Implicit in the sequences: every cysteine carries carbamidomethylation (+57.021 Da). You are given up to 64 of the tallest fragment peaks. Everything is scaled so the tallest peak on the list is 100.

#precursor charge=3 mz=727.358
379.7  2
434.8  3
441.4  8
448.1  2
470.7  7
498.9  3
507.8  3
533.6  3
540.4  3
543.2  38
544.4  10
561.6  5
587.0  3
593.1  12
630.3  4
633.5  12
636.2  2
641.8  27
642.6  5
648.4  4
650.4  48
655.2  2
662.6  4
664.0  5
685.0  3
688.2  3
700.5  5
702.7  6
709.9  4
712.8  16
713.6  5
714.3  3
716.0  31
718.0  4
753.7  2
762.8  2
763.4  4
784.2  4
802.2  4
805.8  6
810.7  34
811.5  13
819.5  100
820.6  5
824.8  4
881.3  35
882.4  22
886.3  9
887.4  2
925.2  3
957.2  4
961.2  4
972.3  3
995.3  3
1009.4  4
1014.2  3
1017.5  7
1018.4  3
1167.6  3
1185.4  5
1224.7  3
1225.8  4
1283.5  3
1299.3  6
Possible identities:
1. GGGRPDM(ox)AQAGGNNPAGIPDALK | secure
Formula: C89H146N30O32S
Monoisotopic mass: 2179.0440 Da
Matched intensity: 50%
Cleavages seen: 8 of 22
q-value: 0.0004
Source protein: Alanine--tRNA ligase (alaS, A0A2T5IR94)
Location: 850-872
Protein's organism: Trichococcus patagoniensis
Precursor neutral mass: 2179.052 Da
Peak labels:
507.8	b11²⁺
543.2	y5
544.4	y5+i
593.1	b13²⁺
650.4	b14²⁺
762.8	b17²⁺
819.5	b18²⁺
881.3	y9
882.4	y9+i
886.3	b9
887.4	b9+i
957.2	b10
1017.5	b22²⁺
1185.4	b13

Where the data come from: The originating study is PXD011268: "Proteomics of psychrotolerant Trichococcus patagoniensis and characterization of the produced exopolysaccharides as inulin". Sample species: Trichococcus patagoniensis. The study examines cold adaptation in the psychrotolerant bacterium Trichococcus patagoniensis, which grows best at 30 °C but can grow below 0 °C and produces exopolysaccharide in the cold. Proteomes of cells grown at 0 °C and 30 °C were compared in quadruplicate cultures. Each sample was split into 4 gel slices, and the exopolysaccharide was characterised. Conditions of this sample: strain: DSM 18806T; material: cells; treatment: growth at 30 °C; extract: French press lysate, in-gel tryptic digest; fraction: gel slice a. Peptides were generated by digestion with trypsin. Spectra from LTQ Orbitrap, fragmentation method CID. MS2 resolution: low (0.5 m/z tolerance).